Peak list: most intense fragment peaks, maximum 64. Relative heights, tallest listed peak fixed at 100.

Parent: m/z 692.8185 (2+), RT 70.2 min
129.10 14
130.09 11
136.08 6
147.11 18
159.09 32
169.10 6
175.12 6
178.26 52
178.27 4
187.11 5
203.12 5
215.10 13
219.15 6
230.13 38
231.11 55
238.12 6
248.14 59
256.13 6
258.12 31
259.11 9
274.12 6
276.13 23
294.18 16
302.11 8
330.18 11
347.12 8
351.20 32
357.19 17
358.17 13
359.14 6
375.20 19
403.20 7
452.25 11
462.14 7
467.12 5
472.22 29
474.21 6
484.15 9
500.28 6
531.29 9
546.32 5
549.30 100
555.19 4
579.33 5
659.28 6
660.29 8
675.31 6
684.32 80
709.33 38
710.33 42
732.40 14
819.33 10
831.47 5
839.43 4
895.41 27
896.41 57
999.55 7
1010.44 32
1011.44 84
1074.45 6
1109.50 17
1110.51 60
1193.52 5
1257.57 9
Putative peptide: QFVDWC(+57.02)PTGFK (firm)
Molecular formula: C65H89N15O17S
Precursor mass error: -4.1 ppm
Backbone bonds with an ion: 9 of 10
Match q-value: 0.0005
Residues the ladder does not order: Q1-F2
Identified fragments: 129.10 = y1-H2O, 130.09 = y1-NH3, 147.11 = y1, 159.09 = immonium W, 187.11 = internal-VD-CO, 215.10 = internal-VD, 238.12 = internal-PTG-H2O, 248.14 = a2, 256.13 = internal-PTG, 258.12 = b2-H2O, 259.11 = b2-NH3, 274.12 = internal-DW-CO, 276.13 = b2, 294.18 = y2, 302.11 = internal-DW, 347.12 = internal-WC(+57.02), 351.20 = y3, 357.19 = b3-H2O, 358.17 = b3-NH3, 359.14 = internal-C(+57.02)PT, 375.20 = b3, 403.20 = internal-PTGF, 452.25 = y4, 462.14 = internal-DWC(+57.02), 472.22 = b4-H2O, 531.29 = y5-H2O, 549.30 = y5, 659.28 = b5-NH3, 709.33 = y6, 895.41 = y7, 1010.44 = y8, 1109.50 = y9

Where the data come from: Sample details: organism: Papio (baboon). The proteins had been digested by trypsin. Spectra from Orbitrap Fusion Lumos, fragmentation method HCD.